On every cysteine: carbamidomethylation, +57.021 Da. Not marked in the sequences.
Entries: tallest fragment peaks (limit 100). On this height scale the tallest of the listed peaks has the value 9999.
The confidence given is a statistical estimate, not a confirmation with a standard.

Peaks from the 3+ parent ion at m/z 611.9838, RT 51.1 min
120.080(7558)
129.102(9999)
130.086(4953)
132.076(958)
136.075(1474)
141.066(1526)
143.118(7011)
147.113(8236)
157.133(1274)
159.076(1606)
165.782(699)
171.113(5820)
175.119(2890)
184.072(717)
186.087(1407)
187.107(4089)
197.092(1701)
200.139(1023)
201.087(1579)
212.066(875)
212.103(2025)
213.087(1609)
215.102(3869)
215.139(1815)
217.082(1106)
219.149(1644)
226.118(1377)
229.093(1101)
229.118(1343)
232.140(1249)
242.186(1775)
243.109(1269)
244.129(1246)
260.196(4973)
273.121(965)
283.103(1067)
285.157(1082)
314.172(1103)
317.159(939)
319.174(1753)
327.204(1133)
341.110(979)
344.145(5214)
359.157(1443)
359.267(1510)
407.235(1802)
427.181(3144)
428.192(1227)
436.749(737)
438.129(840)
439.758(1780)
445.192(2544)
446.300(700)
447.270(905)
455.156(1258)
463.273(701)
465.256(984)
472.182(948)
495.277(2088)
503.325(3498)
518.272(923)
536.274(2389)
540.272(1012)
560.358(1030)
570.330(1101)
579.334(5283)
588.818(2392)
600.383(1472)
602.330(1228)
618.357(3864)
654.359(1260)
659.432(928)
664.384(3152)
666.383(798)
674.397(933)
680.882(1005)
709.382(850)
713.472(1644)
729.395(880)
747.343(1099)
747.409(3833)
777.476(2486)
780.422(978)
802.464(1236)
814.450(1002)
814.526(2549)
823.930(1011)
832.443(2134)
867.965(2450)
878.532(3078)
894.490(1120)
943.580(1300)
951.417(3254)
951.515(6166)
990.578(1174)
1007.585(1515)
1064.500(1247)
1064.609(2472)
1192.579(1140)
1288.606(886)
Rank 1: VANNQDKLGFEDGSVLK [99%]
Mass error: +1.5 ppm | Protein: Ubiquitin carboxyl-terminal hydrolase isozyme L1 (UCHL1, P09936) | Residues: 99-115 | Taxon: Homo sapiens | Measured neutral mass: 1832.930 Da | Residues the ladder does not order: V1-A2, N4-E11
Annotation: 129.10 is y1-18, 147.11 is y1, 120.08 is imm F, 143.12 is a2, 171.11 is b2, 260.20 is y2, 130.09 is y1-17, 618.36 is y6, 503.33 is y5, 215.14 is y4-17^2, 242.19 is y2-18, 359.27 is y3, 359.16 is internal DGSV, 226.12 is internal GSV-18, 244.13 is internal GSV, 428.19 is internal ANNQ, 285.16 is b3, 472.18 is internal NNQD, 709.38 is y13-18^2, 446.30 is y4

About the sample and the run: The specimen is from Homo sapiens. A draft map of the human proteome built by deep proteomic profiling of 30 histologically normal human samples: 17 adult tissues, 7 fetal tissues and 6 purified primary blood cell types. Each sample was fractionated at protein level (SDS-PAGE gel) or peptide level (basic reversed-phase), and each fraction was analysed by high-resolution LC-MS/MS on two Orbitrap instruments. Recorded for this sample: clinical group: histologically normal; time: adult; material: frontal cortex; extract: basic reversed-phase peptide fractionation; method: basic reversed-phase fractionation, LTQ Orbitrap Elite; fraction: 22. Fragmented using HCD.